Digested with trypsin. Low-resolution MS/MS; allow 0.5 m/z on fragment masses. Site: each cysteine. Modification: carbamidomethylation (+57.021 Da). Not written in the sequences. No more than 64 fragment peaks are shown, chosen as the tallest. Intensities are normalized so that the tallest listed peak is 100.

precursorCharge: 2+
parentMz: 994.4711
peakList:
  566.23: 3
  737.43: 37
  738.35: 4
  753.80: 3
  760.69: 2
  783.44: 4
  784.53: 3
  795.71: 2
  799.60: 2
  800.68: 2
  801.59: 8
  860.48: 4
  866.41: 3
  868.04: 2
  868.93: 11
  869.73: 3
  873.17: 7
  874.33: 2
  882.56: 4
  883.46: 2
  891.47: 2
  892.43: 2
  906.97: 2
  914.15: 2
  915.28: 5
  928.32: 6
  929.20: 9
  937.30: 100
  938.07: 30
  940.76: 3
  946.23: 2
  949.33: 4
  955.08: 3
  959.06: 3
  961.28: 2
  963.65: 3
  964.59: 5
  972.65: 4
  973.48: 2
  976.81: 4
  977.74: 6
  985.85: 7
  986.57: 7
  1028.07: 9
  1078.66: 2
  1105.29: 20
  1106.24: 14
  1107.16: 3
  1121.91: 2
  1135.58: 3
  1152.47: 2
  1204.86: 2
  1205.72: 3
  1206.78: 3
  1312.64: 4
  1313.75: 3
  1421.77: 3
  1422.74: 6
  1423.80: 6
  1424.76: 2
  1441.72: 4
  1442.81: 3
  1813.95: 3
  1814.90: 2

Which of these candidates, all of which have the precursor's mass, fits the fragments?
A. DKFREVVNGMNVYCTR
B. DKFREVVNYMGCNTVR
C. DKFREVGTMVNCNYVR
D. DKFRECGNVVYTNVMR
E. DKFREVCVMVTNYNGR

The peptide is DKFRECGNVVYTNVMR (D).

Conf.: firm, 99%
Marked peaks: y15(2+) = 937.30, y8-NH3 = 964.59, y6 = 783.44, y7 = 882.56, y11 = 1312.64, y11 M+1 = 1313.75, b10 = 1205.72, y10-NH3 = 1135.58, b10 M+1 = 1206.78, b15 = 1813.95, y8-H2O = 963.65, y13(2+) = 799.60, b15 M+1 = 1814.90, y7 M+1 = 883.46